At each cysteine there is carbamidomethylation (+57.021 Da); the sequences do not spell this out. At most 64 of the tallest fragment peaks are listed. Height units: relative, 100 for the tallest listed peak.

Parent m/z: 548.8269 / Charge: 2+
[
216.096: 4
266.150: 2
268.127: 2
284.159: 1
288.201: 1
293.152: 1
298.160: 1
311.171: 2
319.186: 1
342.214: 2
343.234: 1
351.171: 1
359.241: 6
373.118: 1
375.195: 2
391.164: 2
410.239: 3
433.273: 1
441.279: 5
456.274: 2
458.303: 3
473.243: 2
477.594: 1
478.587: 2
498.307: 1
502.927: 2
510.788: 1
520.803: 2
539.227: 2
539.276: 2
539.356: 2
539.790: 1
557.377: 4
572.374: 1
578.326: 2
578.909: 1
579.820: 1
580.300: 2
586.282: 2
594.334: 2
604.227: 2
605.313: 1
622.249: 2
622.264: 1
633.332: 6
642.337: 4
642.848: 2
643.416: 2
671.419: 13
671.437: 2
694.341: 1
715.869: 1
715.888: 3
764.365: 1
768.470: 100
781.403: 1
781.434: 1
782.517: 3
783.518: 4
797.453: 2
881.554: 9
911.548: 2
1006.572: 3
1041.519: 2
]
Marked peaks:
- 288.201: y2
- 359.241: y3
- 458.303: y4
- 557.377: y5
- 671.419: y6
- 768.470: y7
- 881.554: y8
- 441.279: y8^2
- 498.307: y9^2
- 216.096: b2
- 342.214: y3-NH3
- 311.171: b3-H2O
- 410.239: int. PNVV
Hits:
1) TNLPNVVALR: 0.99
Chemical formula: C48H85N15O14
Monoisotopic mass: 1095.6400 Da
Matched intensity: 61%
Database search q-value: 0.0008
Termini: one end was not made by the enzyme
Order taken from the database: L9-R10

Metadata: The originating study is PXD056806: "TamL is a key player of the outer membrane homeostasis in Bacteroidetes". Origin (species): Flavobacterium johnsoniae. Sample details: medium: CYE medium. Proteolysis: trypsin. The instrument in this experiment was timsTOF Pro.